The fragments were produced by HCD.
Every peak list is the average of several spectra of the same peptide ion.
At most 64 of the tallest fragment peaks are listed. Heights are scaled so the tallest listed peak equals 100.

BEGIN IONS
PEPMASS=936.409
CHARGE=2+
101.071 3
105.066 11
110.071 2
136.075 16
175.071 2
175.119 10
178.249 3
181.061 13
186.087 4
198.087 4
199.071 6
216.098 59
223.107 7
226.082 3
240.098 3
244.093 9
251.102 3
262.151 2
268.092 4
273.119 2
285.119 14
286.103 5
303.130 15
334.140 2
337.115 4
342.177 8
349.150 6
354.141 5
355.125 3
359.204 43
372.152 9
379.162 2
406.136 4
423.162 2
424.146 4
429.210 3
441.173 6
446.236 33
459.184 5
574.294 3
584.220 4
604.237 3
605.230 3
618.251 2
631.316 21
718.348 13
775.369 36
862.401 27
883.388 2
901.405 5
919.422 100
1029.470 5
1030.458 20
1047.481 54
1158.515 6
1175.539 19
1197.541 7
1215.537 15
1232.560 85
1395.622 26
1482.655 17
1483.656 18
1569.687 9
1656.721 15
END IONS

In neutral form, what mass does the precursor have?
Subtract 1.00728 from the m/z and multiply the result by 2: 1870.803 Da.

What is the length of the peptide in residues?
Number of residues: 19.

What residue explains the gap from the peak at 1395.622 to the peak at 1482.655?
For a gap of 87.033, the match is serine (S), with residue mass 87.032.

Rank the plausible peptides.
{"SQSSSYGQQGSGSGQSPSR": "99%"}

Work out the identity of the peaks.
101.071: imm. Q
136.075: imm. Y
175.071: internal SS
175.119: y1
186.087: internal GQ
198.087: b2-H2O
199.071: b2-NH3
216.098: b2
223.107: internal SY-CO
251.102: internal SY
262.151: y2
273.119: internal QGS
285.119: b3-H2O
286.103: b3-NH3
303.130: b3
342.177: y3-NH3
349.150: internal YGQ
359.204: y3
372.152: b4-H2O
429.210: y4-NH3
446.236: y4
459.184: b5-H2O
574.294: y5
631.316: y6
718.348: y7
775.369: y8
862.401: y9
901.405: y10-H2O
919.422: y10
1029.470: y11-H2O
1030.458: y11-NH3
1047.481: y11
1158.515: y12-NH3
1175.539: y12
1215.537: y13-NH3
1232.560: y13
1395.622: y14
1482.655: y15
1483.656: y15 isotope
1569.687: y16
1656.721: y17

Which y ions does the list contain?
y1, y2, y3, y4, y5, y6, y7, y8, y9, y10, y11, y12, y13, y14, y15, y16 and y17.

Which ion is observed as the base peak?
Ion y10 is the peak at m/z 919.422: the last 10 residues (GSGSGQSPSR), charge 1+.

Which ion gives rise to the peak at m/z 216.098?
The peak at m/z 216.098 is the ion b2, which here means the first 2 residues (SQ), charge 1+.

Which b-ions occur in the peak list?
b2 and b3.